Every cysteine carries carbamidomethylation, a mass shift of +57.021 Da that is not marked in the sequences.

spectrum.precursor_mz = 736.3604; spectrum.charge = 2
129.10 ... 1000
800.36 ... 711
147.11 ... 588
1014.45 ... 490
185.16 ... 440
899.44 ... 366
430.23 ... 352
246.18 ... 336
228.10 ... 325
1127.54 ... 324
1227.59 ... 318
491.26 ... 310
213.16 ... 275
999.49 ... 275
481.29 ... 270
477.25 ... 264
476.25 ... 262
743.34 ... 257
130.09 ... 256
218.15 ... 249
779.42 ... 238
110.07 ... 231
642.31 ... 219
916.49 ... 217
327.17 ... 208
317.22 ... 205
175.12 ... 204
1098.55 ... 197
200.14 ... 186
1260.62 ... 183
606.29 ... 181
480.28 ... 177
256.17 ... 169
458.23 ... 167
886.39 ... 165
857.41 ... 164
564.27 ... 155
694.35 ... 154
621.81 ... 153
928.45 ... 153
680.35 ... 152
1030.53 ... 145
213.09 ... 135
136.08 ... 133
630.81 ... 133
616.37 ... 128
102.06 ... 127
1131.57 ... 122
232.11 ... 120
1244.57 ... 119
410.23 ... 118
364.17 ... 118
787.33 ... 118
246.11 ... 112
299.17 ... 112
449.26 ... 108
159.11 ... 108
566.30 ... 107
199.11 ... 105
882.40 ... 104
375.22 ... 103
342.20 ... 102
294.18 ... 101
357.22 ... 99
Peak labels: y1 175.12 | y5 491.26 | y6 606.29 | y7 743.34 | y8 800.36 | y9 899.44 | y10 1014.45 | y11 1127.54 | y11^2+ 564.27 | b3 246.11 | y9-NH3 882.40 | b3-H2O 228.10 | b4-H2O 327.17 | Imm-H 110.07
Peptide matches: {"ASSVLDVGHDAASSR": "99%"}
Modifications: none
Chemical formula: C59H98N20O24
Calculated monoisotopic mass: 1470.7063 Da
Share of listed intensity explained: 28%
Backbone bonds with an ion: 9 of 14
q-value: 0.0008
Source protein: Uncharacterized protein (DPMN_114991, A0A9D4KM11)
Measured neutral mass: 1470.706 Da
Order taken from the database: A1-S3, A11-S14

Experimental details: Species sampled: Dreissena rostriformis bugensis. Sample details: material: digestive gland. The proteins underwent trypsin digestion. Instrument = Q Exactive HF-X.